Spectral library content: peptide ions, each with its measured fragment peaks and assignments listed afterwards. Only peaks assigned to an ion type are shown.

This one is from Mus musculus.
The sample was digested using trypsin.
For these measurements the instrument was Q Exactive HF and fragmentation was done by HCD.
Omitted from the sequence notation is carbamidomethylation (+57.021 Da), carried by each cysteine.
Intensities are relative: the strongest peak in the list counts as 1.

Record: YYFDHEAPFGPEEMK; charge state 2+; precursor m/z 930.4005
mz: 120.08, int: 0.657 (imm. F)
mz: 129.10, int: 0.985 (y1-H2O)
mz: 130.09, int: 0.445 (y1-NH3)
mz: 136.08, int: 1.000 (imm. Y)
mz: 147.11, int: 0.839 (y1)
mz: 169.10, int: 0.110 (internal AP)
mz: 227.10, int: 0.218 (internal PE)
mz: 267.11, int: 0.107 (internal HE)
mz: 278.15, int: 0.219 (y2)
mz: 299.14, int: 0.641 (a2)
mz: 327.13, int: 0.220 (b2)
mz: 389.18, int: 0.136 (y3-H2O)
mz: 487.18, int: 0.105 (internal PEEM)
mz: 633.29, int: 0.356 (y5)
mz: 636.29, int: 0.107 (y11++)
mz: 690.31, int: 0.399 (y6)
mz: 698.29, int: 0.161 (a5)
mz: 726.28, int: 0.110 (b5)
mz: 855.33, int: 0.401 (b6)
mz: 926.37, int: 0.585 (b7)
mz: 934.43, int: 0.950 (y8)
mz: 1005.46, int: 0.688 (y9)
mz: 1227.50, int: 0.150 (b10)
mz: 1271.56, int: 0.149 (y11)
Certainty: confident

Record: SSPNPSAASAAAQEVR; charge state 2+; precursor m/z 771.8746
mz: 175.12, int: 0.393 (y1)
mz: 257.16, int: 0.174 (y2-NH3)
mz: 274.19, int: 0.136 (y2)
mz: 327.16, int: 0.122 (internal PSAA)
mz: 579.30, int: 0.194 (y12++)
mz: 602.33, int: 0.073 (y5)
mz: 673.36, int: 0.214 (y6)
mz: 684.84, int: 0.069 (y14++)
mz: 744.40, int: 0.216 (y7)
mz: 831.43, int: 0.446 (y8)
mz: 902.47, int: 0.411 (y9)
mz: 973.50, int: 0.294 (y10)
mz: 1060.54, int: 0.248 (y11)
mz: 1157.59, int: 1.000 (y12)
mz: 1271.62, int: 0.125 (y13)
Certainty: confident

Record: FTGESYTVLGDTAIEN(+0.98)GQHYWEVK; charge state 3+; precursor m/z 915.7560
mz: 120.08, int: 1.000 (imm. F)
mz: 129.10, int: 0.303 (y1-H2O)
mz: 130.09, int: 0.171 (y1-NH3)
mz: 136.08, int: 0.385 (imm. Y)
mz: 147.11, int: 0.369 (y1)
mz: 159.08, int: 0.202 (internal TG)
mz: 159.09, int: 0.114 (imm. W)
mz: 173.13, int: 0.204 (internal TV-CO)
mz: 187.07, int: 0.320 (internal GE)
mz: 201.12, int: 0.201 (internal TV)
mz: 217.08, int: 0.124 (internal ES)
mz: 221.13, int: 0.679 (a2)
mz: 223.11, int: 0.118 (internal SY-CO)
mz: 231.11, int: 0.210 (b2-H2O)
mz: 246.18, int: 0.294 (y2)
mz: 249.12, int: 0.458 (b2)
mz: 251.10, int: 0.098 (internal SY)
mz: 256.09, int: 0.194 (internal GES-H2O)
mz: 274.10, int: 0.276 (internal GES)
mz: 286.14, int: 0.131 (internal LGD)
mz: 288.14, int: 0.287 (b3-H2O)
mz: 334.14, int: 0.252 (internal SYT-H2O)
mz: 345.14, int: 0.215 (internal GDTA)
mz: 352.15, int: 0.144 (internal SYT)
mz: 357.21, int: 0.139 (y3-H2O)
mz: 375.22, int: 0.097 (y3)
mz: 407.19, int: 0.114 (a4)
mz: 435.19, int: 0.118 (b4)
mz: 561.30, int: 0.274 (y4)
mz: 581.27, int: 0.145 (y9++)
mz: 724.36, int: 0.159 (y5)
mz: 861.43, int: 0.236 (y6)
mz: 867.39, int: 0.119 (b8-H2O)
mz: 874.40, int: 0.150 (y15++)
mz: 930.94, int: 0.102 (y16++)
mz: 1046.50, int: 0.402 (y8)
mz: 1144.49, int: 0.096 (y9-NH3)
mz: 1161.53, int: 0.609 (y9)
mz: 1272.56, int: 0.214 (y10-H2O)
mz: 1290.57, int: 0.558 (y10)
mz: 1403.65, int: 0.262 (y11)
mz: 1474.69, int: 0.131 (y12)
mz: 1575.73, int: 0.107 (y13)
mz: 1747.80, int: 0.210 (y15)
Certainty: confident

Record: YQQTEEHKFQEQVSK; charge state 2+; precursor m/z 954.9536
mz: 129.10, int: 0.558 (y1-H2O)
mz: 136.08, int: 1.000 (imm. Y)
mz: 147.11, int: 0.228 (y1)
mz: 234.14, int: 0.568 (y2)
mz: 292.13, int: 0.835 (b2)
mz: 333.21, int: 0.191 (y3)
mz: 461.27, int: 0.172 (y4)
mz: 718.38, int: 0.164 (y6)
mz: 865.43, int: 0.314 (y7)
mz: 993.52, int: 0.185 (y8)
mz: 1113.58, int: 0.164 (y9-NH3)
mz: 1489.72, int: 0.321 (y12)
Certainty: confident

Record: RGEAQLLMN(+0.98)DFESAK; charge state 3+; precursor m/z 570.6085
mz: 120.08, int: 0.409 (imm. F)
mz: 129.10, int: 0.344 (y1-H2O)
mz: 130.09, int: 0.170 (y1-NH3)
mz: 147.11, int: 0.248 (y1)
mz: 173.09, int: 0.094 (internal EA-CO)
mz: 199.07, int: 0.125 (internal ES-H2O)
mz: 201.09, int: 0.105 (internal EA)
mz: 201.12, int: 0.063 (y2-NH3)
mz: 217.08, int: 0.047 (internal ES)
mz: 218.15, int: 0.062 (y2)
mz: 231.06, int: 0.059 (internal N(+0.98)D)
mz: 271.64, int: 0.112 (b5++)
mz: 277.12, int: 0.075 (internal FE)
mz: 305.18, int: 0.239 (y3)
mz: 343.17, int: 0.100 (b3)
mz: 362.10, int: 0.050 (internal MN(+0.98)D)
mz: 378.13, int: 0.047 (internal N(+0.98)DF)
mz: 414.21, int: 0.207 (b4)
mz: 416.21, int: 0.049 (y4-H2O)
mz: 434.22, int: 0.084 (y4)
mz: 507.17, int: 0.055 (internal N(+0.98)DFE)
mz: 514.27, int: 0.156 (a5)
mz: 542.27, int: 1.000 (b5)
mz: 581.29, int: 0.207 (y5)
mz: 627.36, int: 0.563 (a6)
mz: 655.35, int: 0.911 (b6)
mz: 696.32, int: 0.183 (y6)
mz: 740.44, int: 0.188 (a7)
mz: 768.43, int: 0.286 (b7)
mz: 811.34, int: 0.452 (y7)
mz: 942.38, int: 0.424 (y8)
mz: 1055.47, int: 0.057 (y9)
Certainty: confident